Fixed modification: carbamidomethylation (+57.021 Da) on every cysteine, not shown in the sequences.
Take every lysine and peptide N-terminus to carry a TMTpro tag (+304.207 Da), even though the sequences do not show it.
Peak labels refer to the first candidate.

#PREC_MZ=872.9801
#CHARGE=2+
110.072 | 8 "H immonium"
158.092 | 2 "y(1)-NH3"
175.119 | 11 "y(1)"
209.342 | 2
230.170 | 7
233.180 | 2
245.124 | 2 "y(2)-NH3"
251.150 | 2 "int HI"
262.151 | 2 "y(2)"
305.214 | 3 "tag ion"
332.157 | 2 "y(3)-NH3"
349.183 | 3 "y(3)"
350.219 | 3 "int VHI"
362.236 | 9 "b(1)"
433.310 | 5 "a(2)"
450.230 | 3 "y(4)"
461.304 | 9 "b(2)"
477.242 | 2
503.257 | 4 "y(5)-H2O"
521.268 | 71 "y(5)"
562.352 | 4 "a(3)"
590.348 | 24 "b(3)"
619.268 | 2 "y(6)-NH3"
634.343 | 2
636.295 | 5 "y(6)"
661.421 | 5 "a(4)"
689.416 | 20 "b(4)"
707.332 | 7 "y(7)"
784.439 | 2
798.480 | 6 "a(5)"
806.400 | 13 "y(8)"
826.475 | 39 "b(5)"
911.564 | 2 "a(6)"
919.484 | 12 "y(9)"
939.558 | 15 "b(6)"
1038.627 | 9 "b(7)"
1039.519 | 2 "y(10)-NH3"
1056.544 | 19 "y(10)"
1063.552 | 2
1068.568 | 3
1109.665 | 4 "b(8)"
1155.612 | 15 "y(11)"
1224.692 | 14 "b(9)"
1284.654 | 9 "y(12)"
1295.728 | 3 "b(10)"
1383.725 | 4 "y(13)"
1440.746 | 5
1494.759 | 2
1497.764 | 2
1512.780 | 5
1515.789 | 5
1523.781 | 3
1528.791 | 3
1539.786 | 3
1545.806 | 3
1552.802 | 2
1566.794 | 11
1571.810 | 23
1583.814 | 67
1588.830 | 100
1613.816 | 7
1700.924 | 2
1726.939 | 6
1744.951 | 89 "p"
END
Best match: GVEVHIVADATSSR
Est. probability: 0.99
Modifications: only the fixed ones; Molecular formula: C68[13C]7H126N20[15N]2O25; Precursor mass error: +0.9 ppm; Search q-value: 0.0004; Protein: Isochorismatase domain-containing protein 1 (ISOC1, Q96CN7); Precursor neutral mass: 1743.946 Da; Order not fixed by the main ion series: none

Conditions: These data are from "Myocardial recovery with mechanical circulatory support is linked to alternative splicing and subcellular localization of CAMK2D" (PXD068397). Sampled organism(s): Homo sapiens. Digestion was done with trypsin. Run on Q Exactive HF-X. Note that fragments of known charge are reported as if singly charged.